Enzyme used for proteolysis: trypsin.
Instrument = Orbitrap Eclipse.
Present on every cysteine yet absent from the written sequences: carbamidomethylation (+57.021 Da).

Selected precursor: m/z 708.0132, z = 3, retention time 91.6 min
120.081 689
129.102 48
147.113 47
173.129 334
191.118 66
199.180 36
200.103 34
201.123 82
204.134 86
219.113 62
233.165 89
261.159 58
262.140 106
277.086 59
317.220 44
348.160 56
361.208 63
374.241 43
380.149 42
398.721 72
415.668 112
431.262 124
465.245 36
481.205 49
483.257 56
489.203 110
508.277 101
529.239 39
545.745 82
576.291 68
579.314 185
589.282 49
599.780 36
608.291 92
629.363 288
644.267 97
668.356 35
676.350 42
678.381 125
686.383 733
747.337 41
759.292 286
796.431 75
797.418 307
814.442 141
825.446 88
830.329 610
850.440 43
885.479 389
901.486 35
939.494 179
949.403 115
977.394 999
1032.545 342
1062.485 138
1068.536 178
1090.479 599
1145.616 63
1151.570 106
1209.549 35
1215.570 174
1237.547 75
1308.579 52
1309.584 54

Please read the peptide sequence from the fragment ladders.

In neutral form, the 3+ precursor at m/z 708.0132 has a mass of 2121.018 Da.

y series, reading in from the C-terminus, initial value water plus a proton (19.018):
y1 147.113: +128.095 = K
y2 204.134: +57.021 = G
y3 317.220: +113.086 = L/I
y4 374.241: +57.021 = G
y5 431.262: +57.021 = G
y7 629.363: +198.101 = a gap, perhaps P + T
y8 686.383: +57.020 = G
y9 814.442: +128.059 = Q
y10 885.479: +71.037 = A
y11 1032.545: +147.066 = F
Gap between the last y ion and the whole peptide (MH+): 1089.48 = a gap of unknown composition

b series from the N-terminal end, starting value H+ (1.007):
b? 529.239: +528.232 = a gap of unknown composition
b? 644.267: +115.028 = D
b? 759.292: +115.025 = D
b? 830.329: +71.037 = A
b? 977.394: +147.065 = F
b? 1090.479: +113.085 = L/I
b? 1237.547: +147.068 = F
b? 1308.579: +71.032 = A

From these steps alone: (528.232 Da)DDAFLFAQG(198.101 Da)GGLGK. Read L as L or I.

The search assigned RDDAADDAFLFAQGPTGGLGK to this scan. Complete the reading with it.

The gap of 528.232 is RDDAA, calculated 528.229.
The gap of 198.101 is PT, calculated 198.100.
Its calculated mass is 2121.013 Da, and the precursor gives 2121.018.

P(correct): 99%
Explained peaks: 120.081 immonium F, 129.102 y1-H2O, 147.113 y1, 191.118 internal-AF-CO, 200.103 internal-AQ, 204.134 y2, 219.113 internal-AF, 233.165 internal-FL-CO, 261.159 internal-FL, 317.220 y3, 374.241 y4, 380.149 b7 2+, 398.721 y9-H2O 2+, 415.668 b8 2+, 431.262 y5, 483.257 internal-PTGGLG, 489.203 b9 2+, 529.239 b5, 545.745 b10 2+, 629.363 y7, 644.267 b6, 686.383 y8, 747.337 b14 2+, 759.292 b7, 796.431 y9-H2O, 797.418 y9-NH3, 814.442 y9, 830.329 b8, 885.479 y10, 949.403 a9, 977.394 b9, 1032.545 y11, 1062.485 a10, 1090.479 b10, 1209.549 a11, 1237.547 b11, 1308.579 b12, 1309.584 b12 isotope
Further peaks fit a co-eluting peptide: TVM[Oxidation]ENFVAFVDK/2 at m/z 708.35, with 201.123 b2, 262.140 y2, 348.160 b3, 361.208 y3, 508.277 y4, 579.314 y5, 678.381 y6, 825.446 y7, 939.494 y8, 1068.536 y9, 1215.570 y10